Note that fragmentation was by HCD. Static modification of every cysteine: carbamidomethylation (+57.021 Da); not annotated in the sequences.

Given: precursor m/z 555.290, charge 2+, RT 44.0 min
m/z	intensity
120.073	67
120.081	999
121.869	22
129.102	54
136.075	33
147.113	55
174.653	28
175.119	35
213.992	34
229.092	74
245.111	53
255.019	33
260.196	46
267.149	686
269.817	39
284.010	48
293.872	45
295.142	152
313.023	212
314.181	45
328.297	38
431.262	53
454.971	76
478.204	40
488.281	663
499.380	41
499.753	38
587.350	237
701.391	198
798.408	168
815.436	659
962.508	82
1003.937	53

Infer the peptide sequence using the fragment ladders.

A neutral mass of 1108.565 Da follows from the precursor at m/z 555.290 with charge 2+.

For the y series, read from the C-terminus and start from water plus a proton (19.018):
y1 147.113: +128.095 = K
y2 260.196: +113.083 = L/I
y4 431.262: +171.066 = tentatively G + N, order unknown
y5 488.281: +57.019 = G
y6 587.350: +99.069 = V
y7 701.391: +114.041 = N
y8 815.436: +114.045 = N
y9 962.508: +147.072 = F
Interval from the last y ion to the full peptide (MH+): 147.06 = F

The steps fix FFNNVG{171.066}LK, where a mass stands for residues that they leave open. Leu and Ile weigh the same, so both are written L.

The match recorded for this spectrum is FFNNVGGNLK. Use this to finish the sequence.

GN accounts for the 171.066 gap (calc. 171.064).
The peptide's calculated mass is 1108.567 Da.

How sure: confident, 99%
Labelled peaks:
imm F 120.08
y1-H2O 129.10
y1 147.11
int NN 229.09
y2 260.20
a2 267.15
b2 295.14
y4 431.26
y5 488.28
y6 587.35
y7 701.39
y8-NH3 798.41
y8 815.44
y9 962.51